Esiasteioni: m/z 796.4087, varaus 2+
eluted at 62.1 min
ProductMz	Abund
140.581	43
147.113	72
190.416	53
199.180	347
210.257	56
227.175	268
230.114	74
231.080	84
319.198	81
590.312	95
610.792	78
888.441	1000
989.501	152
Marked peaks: y1 = 147.113, y3 = 319.198, y6 = 590.312, y9 = 888.441, y10 = 989.501, b2 = 227.175, a2 = 199.180, AGT internal = 230.114
Proposed sequence: ILAGTM[+15.9949]TPNSGDVTAK
Match probability: 90%
Could also be: n/a
Elemental formula: C66H114N18O25S; Precursor mass error: +6.6 ppm; Cleavages seen: 6 of 15; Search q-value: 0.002; Source protein: ABC transporter ATP-binding protein (Bd0995, Q6MP69); Residues: 48-63; Observed mass: 1590.803 Da; Order not shown by the fragments: A3-M6, P8-S10, G11-V13, T14-A15

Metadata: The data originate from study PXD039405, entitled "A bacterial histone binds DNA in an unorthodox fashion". Recorded for this sample: organism: Bdellovibrio bacteriovorus; material: cells; extract: whole cell extract; method: Q Exactive, HCD, 120 min gradient. Digestion protease: trypsin. Peptides were fragmented with HCD.